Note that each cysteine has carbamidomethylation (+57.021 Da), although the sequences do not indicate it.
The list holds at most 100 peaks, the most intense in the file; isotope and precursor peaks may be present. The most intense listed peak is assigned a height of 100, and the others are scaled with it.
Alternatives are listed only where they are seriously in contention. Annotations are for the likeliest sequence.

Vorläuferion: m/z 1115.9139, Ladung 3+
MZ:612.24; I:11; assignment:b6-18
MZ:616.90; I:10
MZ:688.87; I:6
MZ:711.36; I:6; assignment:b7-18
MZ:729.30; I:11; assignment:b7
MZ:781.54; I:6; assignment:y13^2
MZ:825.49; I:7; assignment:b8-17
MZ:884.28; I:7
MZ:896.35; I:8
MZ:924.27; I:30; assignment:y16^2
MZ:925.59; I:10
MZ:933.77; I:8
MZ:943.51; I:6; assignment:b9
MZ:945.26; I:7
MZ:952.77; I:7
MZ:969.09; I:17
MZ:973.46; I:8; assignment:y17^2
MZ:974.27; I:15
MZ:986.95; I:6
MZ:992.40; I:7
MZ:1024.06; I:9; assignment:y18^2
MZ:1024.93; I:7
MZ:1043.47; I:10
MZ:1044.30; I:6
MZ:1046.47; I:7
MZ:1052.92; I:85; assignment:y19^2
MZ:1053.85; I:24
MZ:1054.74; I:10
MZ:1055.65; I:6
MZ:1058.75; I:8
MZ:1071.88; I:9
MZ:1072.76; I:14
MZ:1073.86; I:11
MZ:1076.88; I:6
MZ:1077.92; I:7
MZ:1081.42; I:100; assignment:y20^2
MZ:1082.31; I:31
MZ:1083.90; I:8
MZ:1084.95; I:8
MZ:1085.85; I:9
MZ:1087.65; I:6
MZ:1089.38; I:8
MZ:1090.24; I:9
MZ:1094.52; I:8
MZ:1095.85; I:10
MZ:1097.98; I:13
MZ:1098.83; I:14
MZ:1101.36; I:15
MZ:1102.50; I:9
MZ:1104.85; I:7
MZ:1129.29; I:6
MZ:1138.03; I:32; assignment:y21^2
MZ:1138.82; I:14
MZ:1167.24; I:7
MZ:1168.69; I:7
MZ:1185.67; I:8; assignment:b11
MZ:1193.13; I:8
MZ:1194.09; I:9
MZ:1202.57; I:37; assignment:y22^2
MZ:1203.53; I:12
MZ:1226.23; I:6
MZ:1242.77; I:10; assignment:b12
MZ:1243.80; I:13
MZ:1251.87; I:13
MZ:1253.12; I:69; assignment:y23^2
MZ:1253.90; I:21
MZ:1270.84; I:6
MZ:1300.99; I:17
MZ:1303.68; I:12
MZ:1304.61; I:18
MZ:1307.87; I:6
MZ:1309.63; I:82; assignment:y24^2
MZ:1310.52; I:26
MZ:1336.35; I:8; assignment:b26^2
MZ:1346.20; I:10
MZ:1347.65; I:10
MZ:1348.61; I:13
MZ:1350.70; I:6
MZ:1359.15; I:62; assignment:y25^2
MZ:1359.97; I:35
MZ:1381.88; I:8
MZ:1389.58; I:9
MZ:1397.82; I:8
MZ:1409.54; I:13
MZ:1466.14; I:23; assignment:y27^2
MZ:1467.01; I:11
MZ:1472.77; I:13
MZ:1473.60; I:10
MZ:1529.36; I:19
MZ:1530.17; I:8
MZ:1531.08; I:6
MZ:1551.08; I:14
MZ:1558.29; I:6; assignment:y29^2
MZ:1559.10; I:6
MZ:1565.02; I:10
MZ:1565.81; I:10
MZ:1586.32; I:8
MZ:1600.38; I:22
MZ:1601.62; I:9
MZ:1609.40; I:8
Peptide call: ETNADVVITEIGGTVGDIESLPFLEAIRQMK (confidence 99%)
Modified residues: none | Precursor error: +0.7 ppm | Explained intensity: 42% | Cleavages seen: 14 of 30 | Species: Bacillus subtilis | Precursor neutral mass: 3344.720 Da | Order taken from the database: E1-T2, N3-A4, D5-V6, G16-I18, E19-A26, I27-K31

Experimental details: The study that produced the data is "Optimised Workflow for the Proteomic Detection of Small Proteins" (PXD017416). The sample was sourced from Bacillus subtilis subsp. subtilis str. 168. The enzyme used for digestion was trypsin. Tandem mass spectra were obtained by CID. Fragments were measured at unit resolution, so match them within 0.5 m/z.